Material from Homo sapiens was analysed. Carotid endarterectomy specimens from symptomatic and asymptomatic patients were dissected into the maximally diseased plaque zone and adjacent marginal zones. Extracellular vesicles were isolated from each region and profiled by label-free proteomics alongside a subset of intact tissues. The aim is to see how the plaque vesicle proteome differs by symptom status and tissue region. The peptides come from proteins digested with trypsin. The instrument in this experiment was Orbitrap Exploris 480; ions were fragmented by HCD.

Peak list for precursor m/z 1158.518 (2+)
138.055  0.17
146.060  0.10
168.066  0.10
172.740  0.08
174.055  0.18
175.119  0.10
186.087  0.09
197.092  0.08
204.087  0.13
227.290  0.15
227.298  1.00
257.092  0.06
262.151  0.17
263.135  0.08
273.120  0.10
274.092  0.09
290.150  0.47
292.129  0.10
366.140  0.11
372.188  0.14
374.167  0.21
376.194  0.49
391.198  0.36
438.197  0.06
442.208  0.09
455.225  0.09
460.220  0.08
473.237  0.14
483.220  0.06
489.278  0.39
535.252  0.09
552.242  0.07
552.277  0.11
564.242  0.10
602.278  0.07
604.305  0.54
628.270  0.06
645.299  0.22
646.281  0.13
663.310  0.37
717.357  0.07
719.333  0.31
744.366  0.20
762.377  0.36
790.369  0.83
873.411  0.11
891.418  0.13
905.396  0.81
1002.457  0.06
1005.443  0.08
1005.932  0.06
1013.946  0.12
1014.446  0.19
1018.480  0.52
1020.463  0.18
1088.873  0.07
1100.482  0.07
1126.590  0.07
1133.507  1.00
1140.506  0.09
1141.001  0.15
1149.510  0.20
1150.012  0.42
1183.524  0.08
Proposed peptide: VW[+3.9949]TSGQVEEYDLDADDINSR
Probability: 90%
Not ruled out: n/a
Modified residues: oxidation to kynurenine on W2 | Elemental formula: C97H146N26O40 | Calculated mass: 2315.0190 Da | Bond coverage: 17 of 19 | From protein: Aquaporin-1 (AQP1, P29972) | Protein positions: 244-263 | Organism: Homo sapiens | Measured neutral mass: 2315.021 Da | Order taken from the database: V1-W2, S4-G5
Fragment ions: 175.119 [y1], 186.087 [int(GQ)], 262.151 [y2], 273.120 [int(SGQ)], 290.150 [b2], 292.129 [int(W[+3.9949]T)], 372.188 [int(SGQV)], 374.167 [int(TSGQ)], 376.194 [y3], 391.198 [b3], 460.220 [b4-H2O], 489.278 [y4], 535.252 [b5], 604.305 [y5], 645.299 [b6-H2O], 646.281 [b6-NH3], 663.310 [b6], 719.333 [y6], 744.366 [b7-H2O], 762.377 [b7], 790.369 [y7], 873.411 [b8-H2O], 891.418 [b8], 905.396 [y8], 1002.457 [b9-H2O], 1013.946 [y18 2+], 1014.446 [y18 2+ isotope], 1018.480 [y9], 1020.463 [b9], 1133.507 [y10], 1149.510 [precursor-H2O 2+], 1150.012 [precursor-NH3 2+], 1183.524 [b10]